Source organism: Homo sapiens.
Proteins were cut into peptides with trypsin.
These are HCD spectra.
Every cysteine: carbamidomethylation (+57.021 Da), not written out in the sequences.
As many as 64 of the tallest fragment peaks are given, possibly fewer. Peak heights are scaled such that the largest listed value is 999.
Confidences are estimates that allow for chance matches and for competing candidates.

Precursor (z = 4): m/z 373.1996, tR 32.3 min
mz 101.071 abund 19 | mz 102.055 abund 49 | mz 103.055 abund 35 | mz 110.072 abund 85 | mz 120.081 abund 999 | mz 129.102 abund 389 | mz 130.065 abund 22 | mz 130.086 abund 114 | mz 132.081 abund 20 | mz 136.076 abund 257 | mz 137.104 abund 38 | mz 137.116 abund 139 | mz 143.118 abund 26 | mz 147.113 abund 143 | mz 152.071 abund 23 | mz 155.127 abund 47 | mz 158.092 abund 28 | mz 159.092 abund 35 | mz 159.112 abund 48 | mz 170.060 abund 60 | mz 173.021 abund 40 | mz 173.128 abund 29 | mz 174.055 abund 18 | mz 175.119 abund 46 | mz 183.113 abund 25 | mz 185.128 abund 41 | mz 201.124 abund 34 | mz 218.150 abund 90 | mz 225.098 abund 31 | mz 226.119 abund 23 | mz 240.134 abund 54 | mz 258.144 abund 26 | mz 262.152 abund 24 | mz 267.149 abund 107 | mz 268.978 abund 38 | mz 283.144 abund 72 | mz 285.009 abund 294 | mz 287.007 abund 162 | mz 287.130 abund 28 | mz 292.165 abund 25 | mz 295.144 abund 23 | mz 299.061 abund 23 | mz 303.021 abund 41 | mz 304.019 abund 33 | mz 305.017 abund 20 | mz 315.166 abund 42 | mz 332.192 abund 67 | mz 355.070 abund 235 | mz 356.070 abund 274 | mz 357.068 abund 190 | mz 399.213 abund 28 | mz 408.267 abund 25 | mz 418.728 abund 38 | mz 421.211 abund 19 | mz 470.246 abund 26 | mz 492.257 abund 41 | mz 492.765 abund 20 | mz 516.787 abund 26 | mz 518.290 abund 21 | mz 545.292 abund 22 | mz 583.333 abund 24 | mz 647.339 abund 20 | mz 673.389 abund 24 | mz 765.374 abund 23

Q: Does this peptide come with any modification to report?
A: No, there is none to report.

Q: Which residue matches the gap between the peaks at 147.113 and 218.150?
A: Here the gap is 71.037, a match for alanine (A) with its residue mass of 71.037.

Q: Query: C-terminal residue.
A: K (lysine).

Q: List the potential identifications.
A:
1) FFYKEKESVNAK (confidence 99%)

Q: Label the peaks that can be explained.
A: 120.081: imm(F) | 129.102: y(1)-H2O | 136.076: imm(Y) | 147.113: y(1) | 130.086: y(1)-NH3 | 267.149: a(2) | 218.150: y(2) | 332.192: y(3) | 102.055: imm(E) | 315.166: y(3)-NH3 | 201.124: y(2)-NH3 | 399.213: y(10)^3+ | 516.787: y(9)^2+ | 295.144: b(2) | 518.290: y(5) | 647.339: y(6)